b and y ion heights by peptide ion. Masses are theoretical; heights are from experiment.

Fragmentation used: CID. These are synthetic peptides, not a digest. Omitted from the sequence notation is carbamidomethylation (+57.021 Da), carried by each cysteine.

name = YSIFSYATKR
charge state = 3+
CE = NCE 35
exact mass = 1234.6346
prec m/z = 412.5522
mz         I          assignment
--------------------------------
175.119    10         y1
238.153    20         y4^2+
251.103    180        b2
319.685    30         y5^2+
363.201    90         y6^2+
404.262    20         y3
436.735    519        y7^2+
475.299    10         y4
493.277    999        y8^2+
536.793    779        y9^2+
638.362    10         y5
725.394    20         y6
//

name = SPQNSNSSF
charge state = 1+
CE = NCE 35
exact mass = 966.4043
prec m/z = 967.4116
mz         I          assignment
--------------------------------
313.151    190        b3
340.150    200        y3
427.194    999        b4
454.193    110        y4
514.226    929        b5
541.225    260        y5
628.269    959        b6
655.268    400        y6
715.301    739        b7
783.327    739        y7
802.333    440        b8
880.380    250        y8
//

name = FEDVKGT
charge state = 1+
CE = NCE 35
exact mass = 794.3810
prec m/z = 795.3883
mz         I          assignment
--------------------------------
277.118    220        b2
305.182    300        y3
392.145    999        b3
404.250    210        y4
491.214    889        b4
519.277    150        y5
619.309    280        b5
648.320    40         y6
676.330    669        b6
//

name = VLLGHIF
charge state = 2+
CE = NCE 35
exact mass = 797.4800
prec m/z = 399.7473
mz         I          assignment
--------------------------------
166.086    20         y1
213.160    400        b2
260.666    20         b5^2+
293.671    10         y5^2+
326.244    60         b3
350.213    10         y6^2+
473.251    110        y4
586.335    999        y5
633.408    20         b6
699.419    40         y6
//